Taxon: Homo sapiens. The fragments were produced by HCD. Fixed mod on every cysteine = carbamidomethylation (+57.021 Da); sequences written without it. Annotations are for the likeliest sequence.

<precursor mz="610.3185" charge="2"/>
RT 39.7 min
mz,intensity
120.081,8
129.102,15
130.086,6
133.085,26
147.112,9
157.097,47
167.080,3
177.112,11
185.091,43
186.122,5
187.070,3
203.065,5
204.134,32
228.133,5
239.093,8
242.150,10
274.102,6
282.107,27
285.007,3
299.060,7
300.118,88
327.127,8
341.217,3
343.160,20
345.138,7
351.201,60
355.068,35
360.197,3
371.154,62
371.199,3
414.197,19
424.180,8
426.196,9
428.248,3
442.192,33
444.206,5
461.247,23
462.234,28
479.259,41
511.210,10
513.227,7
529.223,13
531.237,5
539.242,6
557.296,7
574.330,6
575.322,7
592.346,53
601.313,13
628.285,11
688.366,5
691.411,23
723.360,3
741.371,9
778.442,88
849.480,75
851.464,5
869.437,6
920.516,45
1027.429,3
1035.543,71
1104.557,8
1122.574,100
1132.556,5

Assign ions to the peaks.
imm F 120.081
y1-18 129.102
y1-17 130.086
y1 147.112
a2 157.097
b2-18 167.080
b2 185.091
y2-18 186.122
internal DA 187.070
internal SD 203.065
y2 204.134
internal IQ 242.150
internal SDA 274.102
b3-18 282.107
b3 300.118
internal VIQ 341.217
a4 343.160
internal SDAA 345.138
y3 351.201
b4 371.154
a5 414.197
b5-18 424.180
internal SVIQ 428.248
b5 442.192
y4-18 461.247
y4-17 462.234
y4 479.259
b6-18 511.210
b6 529.223
y5-17 575.322
y5 592.346
precursor-18^2 601.313
b7 628.285
y6 691.411
b8-18 723.360
b8 741.371
y7 778.442
y8 849.480
b9 869.437
y9 920.516
y10 1035.543
y11-18 1104.557
y11 1122.574

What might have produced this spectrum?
{"PSDAASVIQFGK": "very strong, 99%"}